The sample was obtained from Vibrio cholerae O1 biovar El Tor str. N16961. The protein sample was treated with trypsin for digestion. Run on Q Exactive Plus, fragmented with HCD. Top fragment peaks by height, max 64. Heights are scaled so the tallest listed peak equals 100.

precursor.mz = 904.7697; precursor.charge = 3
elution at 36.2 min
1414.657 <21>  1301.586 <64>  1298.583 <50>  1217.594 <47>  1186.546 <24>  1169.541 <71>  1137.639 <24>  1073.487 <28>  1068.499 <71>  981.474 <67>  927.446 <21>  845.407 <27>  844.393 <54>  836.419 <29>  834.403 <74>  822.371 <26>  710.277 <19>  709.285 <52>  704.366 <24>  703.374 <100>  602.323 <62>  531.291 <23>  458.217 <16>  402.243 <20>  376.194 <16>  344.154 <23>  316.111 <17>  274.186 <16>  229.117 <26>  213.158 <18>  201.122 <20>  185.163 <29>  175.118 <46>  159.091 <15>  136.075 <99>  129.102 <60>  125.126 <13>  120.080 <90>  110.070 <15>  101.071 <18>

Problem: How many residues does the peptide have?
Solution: 23 residues in total.

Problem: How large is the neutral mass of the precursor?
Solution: 2711.287 Da. Working: subtract the proton mass 1.00728 from the m/z, then multiply by 3.

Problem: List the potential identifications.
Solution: ADRQPEFTQIDIETSFMTAEQVR
Assignment confidence: 0.99

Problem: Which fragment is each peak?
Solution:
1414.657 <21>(none)  1301.586 <64>(b11)  1298.583 <50>(y11)  1217.594 <47>(none)  1186.546 <24>(none)  1169.541 <71>(y10)  1137.639 <24>(none)  1073.487 <28>(b9)  1068.499 <71>(y9)  981.474 <67>(y8)  927.446 <21>(b8-H2O)  845.407 <27>(none)  844.393 <54>(b7)  836.419 <29>(none)  834.403 <74>(y7)  822.371 <26>(none)  710.277 <19>(none)  709.285 <52>(none)  704.366 <24>(none)  703.374 <100>(y6)  602.323 <62>(y5)  531.291 <23>(y4)  458.217 <16>(none)  402.243 <20>(y3)  376.194 <16>(none)  344.154 <23>(none)  316.111 <17>(none)  274.186 <16>(y2)  229.117 <26>(internal ID)  213.158 <18>(none)  201.122 <20>(internal ID-CO)  185.163 <29>(none)  175.118 <46>(y1)  159.091 <15>(none)  136.075 <99>(none)  129.102 <60>(none)  125.126 <13>(none)  120.080 <90>(imm F)  110.070 <15>(none)  101.071 <18>(imm Q)

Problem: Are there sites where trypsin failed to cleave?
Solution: 1, C-terminal to R3.

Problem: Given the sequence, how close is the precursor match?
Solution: We calculate m/z 904.7693, so the error is +0.4 ppm.

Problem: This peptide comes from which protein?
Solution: Aspartate--tRNA ligase (aspS, Q9KSU0), residues 223 to 245.

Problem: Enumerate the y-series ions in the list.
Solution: y1, y2, y3, y4, y5, y6, y7, y8, y9, y10 and y11.